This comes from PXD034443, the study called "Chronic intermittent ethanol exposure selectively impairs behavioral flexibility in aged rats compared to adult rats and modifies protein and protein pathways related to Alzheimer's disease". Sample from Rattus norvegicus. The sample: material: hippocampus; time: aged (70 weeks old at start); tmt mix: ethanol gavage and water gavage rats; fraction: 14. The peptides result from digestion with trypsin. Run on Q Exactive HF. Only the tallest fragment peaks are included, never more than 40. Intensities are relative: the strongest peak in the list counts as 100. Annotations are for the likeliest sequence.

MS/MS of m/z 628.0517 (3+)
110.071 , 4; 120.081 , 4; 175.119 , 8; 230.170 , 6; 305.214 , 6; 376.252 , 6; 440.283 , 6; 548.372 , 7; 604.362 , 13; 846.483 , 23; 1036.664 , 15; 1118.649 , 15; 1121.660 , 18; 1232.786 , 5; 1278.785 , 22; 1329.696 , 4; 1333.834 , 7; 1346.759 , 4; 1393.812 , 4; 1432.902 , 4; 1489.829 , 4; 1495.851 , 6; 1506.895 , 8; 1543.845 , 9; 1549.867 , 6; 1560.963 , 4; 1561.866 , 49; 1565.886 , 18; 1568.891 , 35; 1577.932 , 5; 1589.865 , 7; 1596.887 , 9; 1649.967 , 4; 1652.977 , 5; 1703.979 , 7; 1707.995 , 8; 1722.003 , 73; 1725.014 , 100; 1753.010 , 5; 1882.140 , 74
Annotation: parent (1882.140), y7 (846.483), y8 (1278.785), b4 (1036.664), b3 (604.362), y1 (175.119), y10 (1506.895), b7 (1333.834), b1 (376.252), cleaved tag (305.214), b6 (1232.786), y9 (1393.812), b8 (1432.902), imm F (120.081), b9 (1560.963)
Rank 1: (+304.21)-ALDK(+304.21)PVTVQFR - confident, 99%
Modified residues: a TMTpro tag on the N-terminus and a TMTpro tag on K4 | Calculated mass: 1881.1333 Da | Error: -0.0 ppm | Intensity explained: 33% | Bonds covered: 9 of 10 | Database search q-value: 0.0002 | Protein: Cadherin EGF LAG seven-pass G-type receptor 2 (Celsr2, Q9QYP2) | Location: 1522-1532 | Protein's organism: Rattus norvegicus | Precursor neutral mass: 1881.133 Da | Order taken from the database: P5-V6